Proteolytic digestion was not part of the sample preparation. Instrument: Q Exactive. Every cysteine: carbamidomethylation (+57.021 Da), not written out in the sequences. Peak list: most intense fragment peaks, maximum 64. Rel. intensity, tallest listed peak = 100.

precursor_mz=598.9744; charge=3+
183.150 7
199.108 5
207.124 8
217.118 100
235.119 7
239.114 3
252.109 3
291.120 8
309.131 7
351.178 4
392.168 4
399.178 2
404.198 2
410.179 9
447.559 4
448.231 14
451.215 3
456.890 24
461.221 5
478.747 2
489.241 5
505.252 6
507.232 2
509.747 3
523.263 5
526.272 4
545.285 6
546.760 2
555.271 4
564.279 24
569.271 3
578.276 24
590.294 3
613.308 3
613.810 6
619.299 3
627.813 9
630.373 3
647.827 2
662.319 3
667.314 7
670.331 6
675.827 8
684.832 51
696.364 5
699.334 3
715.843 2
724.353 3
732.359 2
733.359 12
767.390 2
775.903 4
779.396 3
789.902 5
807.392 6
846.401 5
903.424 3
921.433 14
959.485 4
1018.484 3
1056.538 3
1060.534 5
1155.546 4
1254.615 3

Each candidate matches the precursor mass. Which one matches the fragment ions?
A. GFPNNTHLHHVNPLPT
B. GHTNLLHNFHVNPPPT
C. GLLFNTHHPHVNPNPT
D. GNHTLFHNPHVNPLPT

GNHTLFHNPHVNPLPT, option D. Tally of matched b and y ions: 10 for A, 4 for B, 2 for C and 18 for D.

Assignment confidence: high, 99%
What each peak is:
y2-H2O 199.108
int(PH-CO) 207.124
y2 217.118
int(PH) 235.119
int(HT) 239.114
int(NH) 252.109
b3-H2O 291.120
b3 309.131
int(HVN) 351.178
b4-H2O 392.168
int(FHN) 399.178
b7^2+ 404.198
b4 410.179
int(NPHV) 448.231
b8^2+ 461.221
b5-H2O 505.252
b9^2+ 509.747
b5 523.263
int(PHVNP) 545.285
b10-H2O^2+ 569.271
b10^2+ 578.276
b11-NH3^2+ 619.299
b11^2+ 627.813
b6 670.331
b12-H2O^2+ 675.827
b12^2+ 684.832
b13-H2O^2+ 724.353
b13^2+ 733.359
a7 779.396
b14^2+ 789.902
b7 807.392
b8-H2O 903.424
b8 921.433
b9 1018.484
b10 1155.546
b11 1254.615